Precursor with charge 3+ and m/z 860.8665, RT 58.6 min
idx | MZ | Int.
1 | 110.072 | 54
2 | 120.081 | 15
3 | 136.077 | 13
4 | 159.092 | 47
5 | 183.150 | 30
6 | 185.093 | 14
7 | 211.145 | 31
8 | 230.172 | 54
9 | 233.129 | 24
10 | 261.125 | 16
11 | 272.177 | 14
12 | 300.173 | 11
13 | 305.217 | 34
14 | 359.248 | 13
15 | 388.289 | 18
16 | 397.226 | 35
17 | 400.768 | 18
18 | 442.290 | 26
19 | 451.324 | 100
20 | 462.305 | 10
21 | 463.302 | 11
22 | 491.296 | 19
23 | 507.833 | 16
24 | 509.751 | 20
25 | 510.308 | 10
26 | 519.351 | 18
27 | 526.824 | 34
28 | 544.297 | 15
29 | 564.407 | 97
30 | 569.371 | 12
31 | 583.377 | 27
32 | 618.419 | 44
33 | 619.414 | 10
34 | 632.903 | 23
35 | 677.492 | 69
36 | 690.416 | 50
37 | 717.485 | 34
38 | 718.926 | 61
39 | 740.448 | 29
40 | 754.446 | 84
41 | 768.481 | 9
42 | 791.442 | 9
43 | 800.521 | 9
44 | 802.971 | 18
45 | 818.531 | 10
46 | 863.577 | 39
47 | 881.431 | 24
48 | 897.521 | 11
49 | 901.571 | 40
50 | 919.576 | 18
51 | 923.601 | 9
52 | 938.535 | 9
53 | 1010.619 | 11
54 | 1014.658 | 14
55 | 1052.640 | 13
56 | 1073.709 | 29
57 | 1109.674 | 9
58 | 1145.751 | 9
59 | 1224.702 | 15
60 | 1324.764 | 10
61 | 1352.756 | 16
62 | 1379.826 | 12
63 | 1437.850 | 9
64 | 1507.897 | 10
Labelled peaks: imm. W at 159.09, int PL-CO at 183.15, int PL at 211.15, int LW-CO at 272.18, int LW at 300.17, tag ion at 305.22, int PLW at 397.23, y1 at 451.32, b2²⁺ at 462.31, a1 at 463.30, b1 at 491.30, int PLWL at 510.31, b3²⁺ at 526.82, y2 at 564.41, b5²⁺ at 632.90, y3 at 677.49, b6²⁺ at 690.42, b7²⁺ at 718.93, b8²⁺ at 754.45, b9²⁺ at 802.97, y4 at 863.58, b2 at 923.60, b3 at 1052.64, y6 at 1073.71, b6 at 1379.83, b8 at 1507.90
First choice: (+304.21)-WK(+304.21)ELVDGAPLWLLK(+304.21) [confident, 99%]
PTMs: a TMTpro tag on the N-terminus, a TMTpro tag on K2 and a TMTpro tag on K14
Chemical formula: C106[13C]21H201N21[15N]6O28
Precursor error: +4.5 ppm
Explained intensity: 55%
Cleavages seen: 12 of 13
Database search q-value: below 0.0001
Protein: F-box only protein 2 (Fbxo2, Q80UW2)
Position in protein: 82-95
Protein's organism: Mus musculus
Order not shown by the fragments: L4-V5

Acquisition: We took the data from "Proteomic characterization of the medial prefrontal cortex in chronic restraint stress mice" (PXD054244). Species sampled: Mus musculus. Conditions of this sample: material: medial prefrontal cortex. For digestion, trypsin was used. Instrument used: Orbitrap Fusion Lumos.